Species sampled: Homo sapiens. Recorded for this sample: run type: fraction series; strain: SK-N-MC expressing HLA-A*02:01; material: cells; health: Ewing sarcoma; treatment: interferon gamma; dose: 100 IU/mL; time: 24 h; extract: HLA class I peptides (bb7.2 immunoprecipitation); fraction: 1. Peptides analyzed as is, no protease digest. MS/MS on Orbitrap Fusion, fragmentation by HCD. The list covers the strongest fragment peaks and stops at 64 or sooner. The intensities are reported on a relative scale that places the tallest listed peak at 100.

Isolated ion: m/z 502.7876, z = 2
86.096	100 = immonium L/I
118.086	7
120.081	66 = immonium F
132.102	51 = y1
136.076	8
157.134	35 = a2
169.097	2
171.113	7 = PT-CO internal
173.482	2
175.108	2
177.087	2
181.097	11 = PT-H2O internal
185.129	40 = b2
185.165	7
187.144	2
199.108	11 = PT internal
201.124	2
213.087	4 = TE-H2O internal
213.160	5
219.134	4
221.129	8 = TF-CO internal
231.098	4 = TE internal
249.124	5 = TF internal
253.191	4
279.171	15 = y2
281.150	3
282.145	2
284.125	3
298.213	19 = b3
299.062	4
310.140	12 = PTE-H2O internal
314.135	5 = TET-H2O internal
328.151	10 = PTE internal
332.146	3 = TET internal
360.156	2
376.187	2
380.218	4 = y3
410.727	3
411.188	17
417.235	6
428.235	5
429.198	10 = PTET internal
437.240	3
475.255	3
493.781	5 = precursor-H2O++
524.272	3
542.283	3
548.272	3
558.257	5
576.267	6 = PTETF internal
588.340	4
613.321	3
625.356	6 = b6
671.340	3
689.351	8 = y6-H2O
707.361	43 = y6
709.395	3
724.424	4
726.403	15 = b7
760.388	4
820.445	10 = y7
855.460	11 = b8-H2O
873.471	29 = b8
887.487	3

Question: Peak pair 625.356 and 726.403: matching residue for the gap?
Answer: The gap comes to 101.047. The residue that fits is threonine (T), residue mass 101.048.

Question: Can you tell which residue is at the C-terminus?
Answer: L/I, that is, leucine or isoleucine.

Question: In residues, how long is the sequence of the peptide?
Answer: Residue count: 9.

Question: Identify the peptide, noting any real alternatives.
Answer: ALLPTETFI
ID confidence: 99%
Probably mixed in: VIFDLPTTV [z=2] - y1 = 118.086; b2 = 213.160; y2 = 219.134; y4 = 417.235; b4 = 475.255; b5 = 588.340; b8 = 887.487